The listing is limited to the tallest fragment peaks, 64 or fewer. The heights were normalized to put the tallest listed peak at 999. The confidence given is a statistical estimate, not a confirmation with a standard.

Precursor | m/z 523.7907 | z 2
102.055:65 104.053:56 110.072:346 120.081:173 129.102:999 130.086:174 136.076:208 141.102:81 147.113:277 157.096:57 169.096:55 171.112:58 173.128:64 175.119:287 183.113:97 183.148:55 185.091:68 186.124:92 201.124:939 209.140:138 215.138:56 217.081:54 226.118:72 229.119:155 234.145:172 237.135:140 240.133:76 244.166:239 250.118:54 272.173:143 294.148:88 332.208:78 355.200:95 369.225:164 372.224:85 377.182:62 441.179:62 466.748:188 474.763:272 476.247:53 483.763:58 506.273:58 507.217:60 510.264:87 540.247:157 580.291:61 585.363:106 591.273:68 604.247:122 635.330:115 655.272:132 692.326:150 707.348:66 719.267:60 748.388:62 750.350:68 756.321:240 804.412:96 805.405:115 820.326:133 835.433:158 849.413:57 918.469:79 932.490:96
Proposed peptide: KLEDVLDSK
Certainty: 0.90
PTMs: none
Chemical formula: C45H79N11O17
Error: +1.2 ppm
Explained intensity: 21%
Bond coverage: 4 of 8
Protein match: Dynein regulatory complex subunit 4 (DPMN_175229, A0A9D4E658)
Measured neutral mass: 1045.567 Da
Order taken from the database: E3-D7
Fragment annotation: 147.113 is y1; 234.145 is y2; 805.405 is y7; 918.469 is y8; 129.102 is y1-H2O; 130.086 is y1-NH3; 102.055 is imm E

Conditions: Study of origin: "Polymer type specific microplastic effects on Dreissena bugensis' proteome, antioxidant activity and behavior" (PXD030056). Species sampled: Dreissena rostriformis bugensis. Conditions of this sample: material: digestive gland. Protease used: trypsin. Instrument used: Q Exactive HF-X.